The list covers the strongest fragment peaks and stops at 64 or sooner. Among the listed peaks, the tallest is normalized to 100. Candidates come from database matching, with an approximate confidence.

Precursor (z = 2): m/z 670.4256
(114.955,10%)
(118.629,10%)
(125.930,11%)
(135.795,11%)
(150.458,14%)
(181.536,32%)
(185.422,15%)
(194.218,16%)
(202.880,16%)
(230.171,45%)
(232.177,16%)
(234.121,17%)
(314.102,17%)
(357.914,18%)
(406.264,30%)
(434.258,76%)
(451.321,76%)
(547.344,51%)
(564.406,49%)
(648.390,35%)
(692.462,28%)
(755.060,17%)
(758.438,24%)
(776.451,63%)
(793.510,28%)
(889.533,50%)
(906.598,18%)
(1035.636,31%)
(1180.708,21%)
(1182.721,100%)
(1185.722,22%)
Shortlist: {"(+304.21)-ETLAGLK(+304.21)": "50%", "(+304.21)-ELTAGLK(+304.21)": "25%"}
Matched peaks (best match):
406.26 → a1
434.26 → b1
451.32 → y1
564.41 → y2
648.39 → b3
692.46 → y4
758.44 → b5-H2O
776.45 → b5
889.53 → b6
906.60 → y6

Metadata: The origin of the sample is Mus musculus. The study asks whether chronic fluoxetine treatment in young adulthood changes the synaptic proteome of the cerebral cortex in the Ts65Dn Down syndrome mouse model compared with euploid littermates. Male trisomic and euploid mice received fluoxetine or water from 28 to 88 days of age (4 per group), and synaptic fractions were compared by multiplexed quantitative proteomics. The sample: strain: Ts65Dn x B6C3F1 offspring; material: cerebral cortex synaptic fraction; extract: Triton-insoluble synaptic fraction. Digestion enzyme: trypsin. MS instrument: Orbitrap Fusion.